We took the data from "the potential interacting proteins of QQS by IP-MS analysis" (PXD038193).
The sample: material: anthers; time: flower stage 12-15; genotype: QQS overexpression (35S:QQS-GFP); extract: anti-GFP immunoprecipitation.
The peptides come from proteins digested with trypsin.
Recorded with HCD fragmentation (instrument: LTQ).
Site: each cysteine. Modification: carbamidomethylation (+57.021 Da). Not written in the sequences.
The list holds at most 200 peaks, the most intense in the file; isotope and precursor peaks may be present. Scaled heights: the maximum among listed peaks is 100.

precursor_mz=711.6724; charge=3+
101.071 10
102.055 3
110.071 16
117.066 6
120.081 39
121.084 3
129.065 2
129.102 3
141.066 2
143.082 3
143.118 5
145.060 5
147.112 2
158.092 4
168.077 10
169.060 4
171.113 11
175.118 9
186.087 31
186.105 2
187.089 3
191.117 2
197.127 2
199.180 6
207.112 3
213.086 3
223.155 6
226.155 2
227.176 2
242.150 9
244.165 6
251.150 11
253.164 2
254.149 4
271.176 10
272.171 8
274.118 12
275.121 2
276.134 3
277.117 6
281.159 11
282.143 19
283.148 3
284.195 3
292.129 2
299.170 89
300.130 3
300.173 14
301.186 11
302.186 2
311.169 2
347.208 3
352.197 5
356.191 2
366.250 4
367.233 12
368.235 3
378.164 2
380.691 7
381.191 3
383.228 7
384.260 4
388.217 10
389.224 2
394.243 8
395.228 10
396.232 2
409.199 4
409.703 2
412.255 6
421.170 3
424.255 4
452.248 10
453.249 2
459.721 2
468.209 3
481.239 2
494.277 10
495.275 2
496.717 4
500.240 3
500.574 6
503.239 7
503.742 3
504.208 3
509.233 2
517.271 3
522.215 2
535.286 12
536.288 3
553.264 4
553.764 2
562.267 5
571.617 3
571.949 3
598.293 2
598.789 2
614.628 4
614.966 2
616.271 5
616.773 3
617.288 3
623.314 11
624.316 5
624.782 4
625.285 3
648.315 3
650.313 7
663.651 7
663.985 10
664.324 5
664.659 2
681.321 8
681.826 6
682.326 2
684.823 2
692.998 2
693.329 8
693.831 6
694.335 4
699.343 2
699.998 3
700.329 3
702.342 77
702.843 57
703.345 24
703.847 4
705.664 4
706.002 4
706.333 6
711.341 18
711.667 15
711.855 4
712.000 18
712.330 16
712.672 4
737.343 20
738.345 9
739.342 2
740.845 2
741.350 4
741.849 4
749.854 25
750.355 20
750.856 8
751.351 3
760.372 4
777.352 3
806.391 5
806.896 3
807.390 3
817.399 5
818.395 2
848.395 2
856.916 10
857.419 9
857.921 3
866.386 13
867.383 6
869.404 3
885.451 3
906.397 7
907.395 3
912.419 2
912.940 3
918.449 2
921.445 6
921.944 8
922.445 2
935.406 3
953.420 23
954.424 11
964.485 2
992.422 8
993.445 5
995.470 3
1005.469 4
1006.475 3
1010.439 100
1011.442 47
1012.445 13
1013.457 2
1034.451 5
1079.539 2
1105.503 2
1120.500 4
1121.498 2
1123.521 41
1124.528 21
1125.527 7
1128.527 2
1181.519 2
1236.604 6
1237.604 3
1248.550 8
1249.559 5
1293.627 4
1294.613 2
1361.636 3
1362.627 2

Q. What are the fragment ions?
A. {"175.118": "y1 +R", "347.208": "y3 +AT", "494.277": "y4 +F", "623.314": "y5 +E", "760.372": "y6 +H", "380.691": "y6++", "817.399": "y7 +G", "409.199": "y7++", "918.449": "y8 +T", "459.721": "y8++", "1005.469": "y9 +S", "503.239": "y9++", "1120.500": "y10 +D", "1248.550": "y11 +Q", "624.782": "y11++", "1361.636": "y12 +I", "681.321": "y12++", "749.854": "y13++ +H", "806.391": "y14++ +I", "856.916": "y15++ +T", "921.445": "y16++ +E", "614.628": "y16+++", "663.651": "y17+++ +F", "145.060": "b2 +GS", "292.129": "b3 +F", "421.170": "b4 +E", "522.215": "b5 +T", "885.451": "b8 +IHI", "1128.527": "b10 +QD", "158.092": "y1-NH3", "616.271": "y11-NH3++", "740.845": "y13-H2O++", "741.350": "y13-NH3++", "848.395": "y15-NH3++", "912.419": "y16-H2O++", "912.940": "y16-NH3++", "274.118": "b3-H2O", "504.208": "b5-H2O", "617.288": "b6-H2O", "117.066": "a2", "705.664": "parent-H2O+++", "711.667": "parent+++", "352.197": "internal-TIH", "378.164": "internal-FET", "481.239": "internal-ETIH", "101.071": "imm. Q", "102.055": "imm. E", "110.071": "imm. H", "120.081": "imm. F", "121.084": "imm. F isotope", "275.121": "b3-H2O isotope", "381.191": "y6++ isotope", "409.703": "y7++ isotope", "503.742": "y9++ isotope", "614.966": "y16+++ isotope", "616.773": "y11-NH3++ isotope", "624.316": "y5 isotope", "625.285": "y11++ isotope", "663.985": "y17+++ isotope", "664.324": "y17+++ 2nd isotope", "664.659": "y17+++ 3rd isotope", "681.826": "y12++ isotope", "682.326": "y12++ 2nd isotope", "706.002": "parent-H2O+++ isotope", "706.333": "parent-H2O+++ 2nd isotope", "712.000": "parent+++ isotope", "712.330": "parent+++ 2nd isotope", "741.849": "y13-NH3++ isotope", "750.355": "y13++ isotope", "750.856": "y13++ 2nd isotope", "751.351": "y13++ 3rd isotope", "806.896": "y14++ isotope", "857.419": "y15++ isotope", "857.921": "y15++ 2nd isotope", "921.944": "y16++ isotope", "922.445": "y16++ 2nd isotope", "1006.475": "y9 isotope", "1121.498": "y10 isotope", "1249.559": "y11 isotope"}

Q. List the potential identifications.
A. GSFETIHIQDSTGHEFATR (confident, 99%)
Probable second peptide in the scan: QGLLGSESDFSGPK/2 at m/z 711.35, with y1 147.112, b2 186.087, y2 244.165, b3 299.170, y3 301.186, y4 388.217, b4 412.255, y5 535.286, y6 650.313, y7 737.343, y8 866.386, y9 953.420, y10 1010.439, y11 1123.521, y12 1236.604, y13 1293.627